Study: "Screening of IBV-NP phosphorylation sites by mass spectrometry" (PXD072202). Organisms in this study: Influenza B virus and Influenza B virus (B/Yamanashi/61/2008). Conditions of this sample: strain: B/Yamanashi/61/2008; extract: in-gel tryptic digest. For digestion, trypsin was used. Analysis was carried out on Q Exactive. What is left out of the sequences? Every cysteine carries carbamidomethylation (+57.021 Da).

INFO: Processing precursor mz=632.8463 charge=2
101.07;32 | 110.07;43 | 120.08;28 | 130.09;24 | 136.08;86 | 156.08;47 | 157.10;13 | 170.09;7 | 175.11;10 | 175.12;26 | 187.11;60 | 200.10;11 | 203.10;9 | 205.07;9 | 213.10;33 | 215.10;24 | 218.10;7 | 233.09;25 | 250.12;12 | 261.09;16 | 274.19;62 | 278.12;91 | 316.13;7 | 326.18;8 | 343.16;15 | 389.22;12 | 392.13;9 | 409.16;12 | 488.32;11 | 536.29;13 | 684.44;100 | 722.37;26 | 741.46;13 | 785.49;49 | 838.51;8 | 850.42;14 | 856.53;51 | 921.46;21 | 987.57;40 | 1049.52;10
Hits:
1. YNMATPVSILR (confidence 99%)
Monoisotopic mass: 1263.6645 Da
Intensity explained: 52%
Backbone bonds with an ion: 6 of 10
From protein: Nucleoprotein (NP, A0A6G9JWQ2)
Position in protein: 363-373
Residues the ladder does not order: Y1-N2, P6-V7, S8-L10
Annotation: 175.12: y1, 488.32: y4, 684.44: y6, 785.49: y7, 856.53: y8, 987.57: y9, 278.12: b2, 409.16: b3, 838.51: y8-H2O, 261.09: b2-NH3, 392.13: b3-NH3, 250.12: a2, 187.11: internal-VS, 136.08: immonium Y